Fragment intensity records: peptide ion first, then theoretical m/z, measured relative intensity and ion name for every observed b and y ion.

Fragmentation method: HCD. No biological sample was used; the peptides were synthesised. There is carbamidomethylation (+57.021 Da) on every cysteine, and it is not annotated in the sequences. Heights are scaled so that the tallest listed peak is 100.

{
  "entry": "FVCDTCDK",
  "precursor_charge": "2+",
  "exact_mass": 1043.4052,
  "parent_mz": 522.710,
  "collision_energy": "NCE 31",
  "peak_list": [[147.113, 5, "y1"], [247.144, 12, "b2"], [262.140, 4, "y2"], [399.641, 8, "y6 2+"], [407.175, 2, "b3"], [422.170, 9, "y3"], [449.176, 4, "y7 2+"], [638.245, 14, "y5"], [798.276, 100, "y6"], [897.344, 15, "y7"]]
}

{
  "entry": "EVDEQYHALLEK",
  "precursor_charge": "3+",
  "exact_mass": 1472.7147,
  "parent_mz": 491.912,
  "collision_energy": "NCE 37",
  "peak_list": [[147.113, 100, "y1"], [229.118, 6, "b2"], [276.155, 56, "y2"], [355.713, 39, "y6 2+"], [389.239, 43, "y3"], [437.245, 18, "y7 2+"], [501.274, 2, "y8 2+"], [502.324, 41, "y4"], [565.796, 5, "y9 2+"], [573.361, 77, "y5"], [623.309, 19, "y10 2+"], [710.420, 66, "y6"], [873.483, 37, "y7"], [1001.541, 6, "y8"]]
}

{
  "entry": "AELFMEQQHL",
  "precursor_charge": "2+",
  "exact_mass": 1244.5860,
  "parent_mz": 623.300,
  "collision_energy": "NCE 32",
  "peak_list": [[132.102, 1, "y1"], [201.087, 100, "b2"], [269.161, 55, "y2"], [314.171, 36, "b3"], [393.184, 2, "y6 2+"], [397.219, 9, "y3"], [461.239, 3, "b4"], [466.718, 3, "y7 2+"], [525.278, 10, "y4"], [654.321, 30, "y5"], [785.361, 67, "y6"], [932.429, 54, "y7"], [1045.514, 18, "y8"]]
}

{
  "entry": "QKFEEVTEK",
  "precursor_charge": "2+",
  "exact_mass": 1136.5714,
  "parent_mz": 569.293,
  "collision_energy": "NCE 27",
  "peak_list": [[147.113, 22, "y1"], [257.161, 3, "b2"], [276.155, 9, "y2"], [377.203, 25, "y3"], [404.229, 6, "b3"], [441.216, 3, "y7 2+"], [476.271, 19, "y4"], [505.264, 16, "y8 2+"], [605.314, 28, "y5"], [734.357, 31, "y6"], [881.425, 100, "y7"], [991.473, 3, "b8"]]
}

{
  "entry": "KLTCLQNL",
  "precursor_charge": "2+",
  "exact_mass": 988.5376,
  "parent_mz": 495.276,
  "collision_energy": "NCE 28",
  "peak_list": [[132.102, 60, "y1"], [242.186, 29, "b2"], [246.145, 77, "y2"], [252.136, 2, "b4 2+"], [308.678, 6, "b5 2+"], [343.234, 41, "b3"], [372.707, 24, "b6 2+"], [374.203, 15, "y3"], [429.729, 30, "b7 2+"], [487.287, 6, "y4"], [503.265, 53, "b4"], [616.349, 80, "b5"], [647.318, 3, "y5"], [744.407, 100, "b6"], [748.366, 4, "y6"], [858.450, 80, "b7"]]
}

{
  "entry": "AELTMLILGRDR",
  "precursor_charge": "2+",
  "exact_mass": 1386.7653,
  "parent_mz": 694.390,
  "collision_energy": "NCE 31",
  "peak_list": [[175.119, 100, "y1"], [201.087, 12, "b2"], [290.146, 7, "y2"], [314.171, 7, "b3"], [415.219, 5, "b4"], [503.268, 3, "y4"], [537.808, 8, "y9 2+"], [546.259, 2, "b5"], [594.350, 26, "y10 2+"], [616.353, 5, "y5"], [729.437, 5, "y6"], [842.521, 3, "y7"], [1098.634, 3, "b10"], [1213.661, 22, "b11"]]
}

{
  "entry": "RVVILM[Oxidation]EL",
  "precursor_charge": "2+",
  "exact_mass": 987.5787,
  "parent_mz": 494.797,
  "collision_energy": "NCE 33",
  "peak_list": [[132.102, 16, "y1"], [256.177, 2, "b2"], [261.145, 2, "y2"], [291.210, 6, "b5 2+"], [355.245, 13, "b3"], [364.728, 8, "b6 2+"], [408.180, 6, "y3"], [468.329, 49, "b4"], [581.413, 100, "b5"], [728.449, 39, "b6"], [857.491, 22, "b7"]]
}

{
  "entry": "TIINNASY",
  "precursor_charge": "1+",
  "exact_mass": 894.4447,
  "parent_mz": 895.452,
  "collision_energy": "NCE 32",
  "peak_list": [[182.081, 8, "y1"], [215.139, 100, "b2"], [269.113, 17, "y2"], [328.223, 21, "b3"], [340.150, 4, "y3"], [442.266, 16, "b4"], [454.193, 4, "y4"], [556.309, 13, "b5"], [568.236, 4, "y5"], [627.346, 33, "b6"], [681.320, 4, "y6"], [714.378, 2, "b7"]]
}

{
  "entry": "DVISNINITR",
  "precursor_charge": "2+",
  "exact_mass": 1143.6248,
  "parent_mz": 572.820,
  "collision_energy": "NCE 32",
  "peak_list": [[175.119, 5, "y1"], [215.103, 32, "b2"], [276.167, 7, "y2"], [328.187, 6, "b3"], [389.251, 4, "y3"], [415.219, 2, "b4"], [503.294, 22, "y4"], [616.378, 13, "y5"], [642.346, 1, "b6"], [730.421, 27, "y6"], [817.453, 100, "y7"], [930.537, 40, "y8"]]
}

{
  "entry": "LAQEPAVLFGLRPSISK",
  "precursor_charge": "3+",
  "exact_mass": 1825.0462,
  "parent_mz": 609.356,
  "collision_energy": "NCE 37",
  "peak_list": [[147.113, 16, "y1"], [185.128, 43, "b2"], [234.145, 30, "y2"], [313.187, 25, "b3"], [347.229, 3, "y3"], [429.264, 4, "y8 2+"], [434.261, 1, "y4"], [442.230, 7, "b4"], [502.798, 14, "y9 2+"], [531.314, 21, "y5"], [559.340, 24, "y10 2+"], [608.874, 20, "y11 2+"], [644.393, 12, "y12 2+"], [687.415, 13, "y6"], [692.919, 46, "y13 2+"], [709.388, 1, "b7"], [757.440, 4, "y14 2+"], [800.499, 9, "y7"], [840.478, 7, "b16 2+"], [857.520, 70, "y8"], [1004.589, 100, "y9"], [1117.673, 76, "y10"], [1216.741, 24, "y11"], [1287.778, 13, "y12"], [1384.831, 19, "y13"], [1513.874, 2, "y14"]]
}

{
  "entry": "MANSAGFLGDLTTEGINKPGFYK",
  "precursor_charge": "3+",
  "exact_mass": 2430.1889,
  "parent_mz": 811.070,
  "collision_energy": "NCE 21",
  "peak_list": [[203.085, 16, "b2"], [317.128, 10, "b3"], [404.160, 9, "b4"], [475.197, 13, "b5"], [532.218, 1, "b6"], [611.319, 3, "y5"], [734.396, 1, "y13 2+"], [820.420, 28, "y15 2+"], [876.962, 24, "y16 2+"], [950.496, 16, "y17 2+"], [979.007, 100, "y18 2+"], [1014.525, 41, "y19 2+"], [1058.042, 24, "y20 2+"], [1115.063, 31, "y21 2+"], [1150.582, 6, "y22 2+"]]
}

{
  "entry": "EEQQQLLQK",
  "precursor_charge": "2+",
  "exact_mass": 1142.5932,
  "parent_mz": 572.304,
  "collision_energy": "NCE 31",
  "peak_list": [[147.113, 77, "y1"], [259.092, 21, "b2"], [275.171, 71, "y2"], [387.151, 8, "b3"], [388.255, 100, "y3"], [443.261, 10, "y7 2+"], [501.340, 82, "y4"], [515.210, 5, "b4"], [629.398, 63, "y5"], [643.268, 5, "b5"], [756.352, 6, "b6"], [757.457, 63, "y6"], [885.515, 38, "y7"], [1014.558, 2, "y8"]]
}

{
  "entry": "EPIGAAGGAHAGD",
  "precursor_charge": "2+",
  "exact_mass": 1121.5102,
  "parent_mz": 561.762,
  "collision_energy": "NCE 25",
  "peak_list": [[134.045, 1, "y1"], [191.066, 2, "y2"], [227.103, 4, "b2"], [262.103, 3, "y3"], [328.143, 2, "y8 2+"], [340.187, 3, "b3"], [363.662, 2, "y9 2+"], [392.173, 5, "y10 2+"], [397.208, 1, "b4"], [399.162, 8, "y4"], [431.214, 3, "b10 2+"], [448.715, 30, "y11 2+"], [466.733, 5, "b11 2+"], [468.245, 3, "b5"], [470.199, 4, "y5"], [495.244, 2, "b12 2+"], [497.241, 14, "y12 2+"], [527.221, 13, "y6"], [539.282, 5, "b6"], [584.242, 82, "y7"], [655.279, 100, "y8"], [726.317, 18, "y9"], [783.338, 56, "y10"], [861.421, 1, "b10"], [896.422, 10, "y11"]]
}